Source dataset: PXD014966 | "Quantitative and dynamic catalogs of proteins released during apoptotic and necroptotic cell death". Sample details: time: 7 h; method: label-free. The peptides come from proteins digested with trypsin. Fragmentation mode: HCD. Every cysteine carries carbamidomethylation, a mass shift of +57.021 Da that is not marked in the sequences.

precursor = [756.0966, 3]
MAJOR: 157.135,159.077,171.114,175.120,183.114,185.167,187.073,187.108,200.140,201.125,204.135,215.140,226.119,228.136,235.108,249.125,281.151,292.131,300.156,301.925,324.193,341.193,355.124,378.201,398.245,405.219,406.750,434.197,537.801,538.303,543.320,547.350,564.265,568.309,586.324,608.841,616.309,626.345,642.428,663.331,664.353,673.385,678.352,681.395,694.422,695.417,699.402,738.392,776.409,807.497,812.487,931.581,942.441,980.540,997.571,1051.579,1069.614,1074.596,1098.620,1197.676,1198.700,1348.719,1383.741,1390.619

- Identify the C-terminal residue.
  Lysine, symbol K.

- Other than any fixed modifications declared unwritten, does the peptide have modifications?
  Yep: oxidation to kynurenine on W14.

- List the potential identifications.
  * QVLSGTLLADAVTW(kyn)LFTSVLK, 90%

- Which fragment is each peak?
  159.077 int(GT), 171.114 int(AV), 183.114 int(LS-18), 187.073 int(AD), 187.108 int(SV), 200.140 a2, 201.125 int(LS), 215.140 y4-17(2+), 228.136 b2, 249.125 int(FT), 292.131 int(TW(kyn)), 300.156 int(LAD), 324.193 b3-17, 547.350 y5, 568.309 b6-18, 586.324 b6, 626.345 y11-17(2+), 681.395 b7-18, 694.422 y6, 699.402 b7, 807.497 y7, 812.487 b8, 980.540 b10-18, 997.571 y8, 1051.579 b11-18, 1069.614 y20(2+), 1098.620 y9, 1197.676 y10, 1383.741 y12

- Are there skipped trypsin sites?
  Zero missed sites.

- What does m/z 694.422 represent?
  At m/z 694.422 the ion is y6, which denotes the last 6 residues (FTSVLK), charge 1+.

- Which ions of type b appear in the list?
  b2, b6, b7 and b8.